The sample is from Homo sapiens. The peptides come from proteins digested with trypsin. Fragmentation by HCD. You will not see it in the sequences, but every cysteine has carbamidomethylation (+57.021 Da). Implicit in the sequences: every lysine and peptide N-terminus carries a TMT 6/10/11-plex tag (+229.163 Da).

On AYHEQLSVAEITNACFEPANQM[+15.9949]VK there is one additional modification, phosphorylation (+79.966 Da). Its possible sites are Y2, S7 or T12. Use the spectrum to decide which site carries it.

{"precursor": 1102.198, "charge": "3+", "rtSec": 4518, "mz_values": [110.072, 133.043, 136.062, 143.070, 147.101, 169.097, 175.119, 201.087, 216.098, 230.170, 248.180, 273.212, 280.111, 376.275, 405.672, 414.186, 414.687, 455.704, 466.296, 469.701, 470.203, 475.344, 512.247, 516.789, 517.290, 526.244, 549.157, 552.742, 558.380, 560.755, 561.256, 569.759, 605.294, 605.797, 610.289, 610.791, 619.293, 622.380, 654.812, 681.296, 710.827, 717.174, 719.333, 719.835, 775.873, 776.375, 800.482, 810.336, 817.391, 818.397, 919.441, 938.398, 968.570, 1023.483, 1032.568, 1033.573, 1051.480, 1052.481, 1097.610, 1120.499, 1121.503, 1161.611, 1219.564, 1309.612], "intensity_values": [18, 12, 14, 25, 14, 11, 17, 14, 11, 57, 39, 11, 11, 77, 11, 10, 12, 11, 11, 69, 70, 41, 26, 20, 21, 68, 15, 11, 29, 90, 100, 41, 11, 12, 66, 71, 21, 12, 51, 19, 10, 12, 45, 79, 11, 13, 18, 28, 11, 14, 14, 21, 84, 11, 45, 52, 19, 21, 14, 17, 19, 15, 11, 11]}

Result: site Y2, AY[+79.9663]HEQLSVAEITNACFEPANQM[+15.9949]VK. Looking at b5++ at 469.701, b6++ at 526.244 and b4 at 810.336, the match is with Y2, not with S7. Agreement with b5++ at 469.701, b6++ at 526.244 and b9++ at 654.812 is found for Y2 but not for T12.

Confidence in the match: 99%
What each peak is: 110.07: imm(H), 133.04: imm(C(cam)), 169.10: internal-PA, 201.09: internal-AE, 216.10: internal-TN, 230.17: intact tag, 273.21: a1, 376.28: y1, 405.67: b4++, 469.70: b5++, 470.20: b5++ isotope, 475.34: y2, 516.79: y7++, 517.29: y7++ isotope, 526.24: b6++, 558.38: y3-CH4SO, 560.76: b7-H2O++, 561.26: b7-H2O++ isotope, 569.76: b7++, 610.29: b8-H2O++, 610.79: b8-H2O++ isotope, 619.29: b8++, 622.38: y3, 654.81: b9++, 681.30: b3, 710.83: b10-NH3++, 719.33: b10++, 719.84: b10++ isotope, 775.87: b11++, 776.38: b11++ isotope, 800.48: y5-CH4SO, 810.34: b4, 817.39: b12-H2O++, 818.40: y12-H2O++, 938.40: b5, 968.57: y7-CH4SO, 1023.48: a6, 1032.57: y7, 1033.57: y7 isotope, 1051.48: b6, 1052.48: b6 isotope, 1097.61: y8-CH4SO, 1120.50: b7-H2O, 1121.50: b7-H2O isotope, 1161.61: y8, 1219.56: b8-H2O